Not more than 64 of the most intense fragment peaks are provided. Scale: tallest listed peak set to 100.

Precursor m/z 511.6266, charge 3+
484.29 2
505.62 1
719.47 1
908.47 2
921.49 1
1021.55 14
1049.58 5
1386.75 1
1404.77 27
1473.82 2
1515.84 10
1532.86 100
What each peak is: 719.47 is y5, 1049.58 is y8, 484.29 is b4, 1386.75 is b11, 505.62 is precursor-H2O 3+, 1532.86 is precursor
Potential peptides: {"RVLDTNDRFLRK": "90%"}
PTMs: none
Bond coverage: 3 of 11
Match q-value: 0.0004
Residues the ladder does not order: R1-D4, T5-D7, R8-R11

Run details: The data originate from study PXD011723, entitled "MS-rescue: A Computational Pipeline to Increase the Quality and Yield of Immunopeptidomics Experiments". The sample was sourced from Homo sapiens. Note that the peptides were measured with no protease digestion. Mass spectrometer: Orbitrap Fusion Lumos.